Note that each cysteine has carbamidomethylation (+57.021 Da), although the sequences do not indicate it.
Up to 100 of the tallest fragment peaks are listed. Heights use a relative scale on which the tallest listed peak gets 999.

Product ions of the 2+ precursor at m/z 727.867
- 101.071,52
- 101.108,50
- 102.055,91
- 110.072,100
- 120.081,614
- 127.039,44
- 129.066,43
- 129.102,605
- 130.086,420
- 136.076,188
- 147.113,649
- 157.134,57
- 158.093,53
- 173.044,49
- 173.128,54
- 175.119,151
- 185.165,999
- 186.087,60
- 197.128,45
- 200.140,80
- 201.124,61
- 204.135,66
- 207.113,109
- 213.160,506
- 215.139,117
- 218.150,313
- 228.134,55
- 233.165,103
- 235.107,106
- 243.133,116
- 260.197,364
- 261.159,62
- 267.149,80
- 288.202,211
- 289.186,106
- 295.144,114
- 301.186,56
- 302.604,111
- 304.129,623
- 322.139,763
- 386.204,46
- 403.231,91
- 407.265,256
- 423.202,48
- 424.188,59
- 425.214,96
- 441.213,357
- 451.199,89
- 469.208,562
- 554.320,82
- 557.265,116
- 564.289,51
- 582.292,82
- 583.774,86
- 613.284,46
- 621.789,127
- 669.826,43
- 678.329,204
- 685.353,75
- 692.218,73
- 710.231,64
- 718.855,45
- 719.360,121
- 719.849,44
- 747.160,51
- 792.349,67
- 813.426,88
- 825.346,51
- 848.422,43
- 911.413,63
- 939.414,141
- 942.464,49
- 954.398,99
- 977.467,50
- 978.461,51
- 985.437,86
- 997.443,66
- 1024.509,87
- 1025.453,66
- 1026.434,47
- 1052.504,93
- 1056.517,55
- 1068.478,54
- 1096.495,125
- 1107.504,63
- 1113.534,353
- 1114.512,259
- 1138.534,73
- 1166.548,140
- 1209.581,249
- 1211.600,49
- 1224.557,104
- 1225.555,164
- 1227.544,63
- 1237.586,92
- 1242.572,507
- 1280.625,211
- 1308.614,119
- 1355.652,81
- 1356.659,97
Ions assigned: y1 +K (147.113); y2 +A (218.150); y3 +A (289.186); y4 +N (403.231); y8 (942.464); y9 +N (1056.517); y10 +G (1113.534); y10^2 (557.265); y11 +E (1242.572); y11^2 (621.789); y12 +L (1355.652); y12^2 (678.329); b2 +VL (213.160); b7 (792.349); b8 +F (939.414); b9 +I (1052.504); b10 +N (1166.548); b11 +A (1237.586); b12 +A (1308.614); y1-H2O (129.102); y1-NH3 (130.086); y2-H2O (200.140); y2-NH3 (201.124); y4-NH3 (386.204); y10-NH3 (1096.495); y11-H2O (1224.557); y11-NH3 (1225.555); y11-NH3^2 (613.284); y12-NH3^2 (669.826); a2 (185.165); a9 (1024.509); a11 (1209.581); a12 (1280.625); prec-H2O^2 (718.855); prec-NH3^2 (719.360); internal NA-CO (158.093); internal NA (186.087); internal LE-CO (215.139); internal IN (228.134); internal FI-CO (233.165); internal LE (243.133); internal FI (261.159); Imm-Q (101.071); Imm-K (101.108); Imm-E (102.055); Imm-F (120.081); y12+i (1356.659)
Best candidate: VLEGNEQFINAAK plus a sodium ion in place of a proton (+21.982 Da), site not determined (confidence 0.90)
Protein match: Trypsin (P00761)
Taxon: Sus scrofa

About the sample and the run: Protease: trypsin. The instrument was Q Exactive HF, and the fragmentation method was HCD.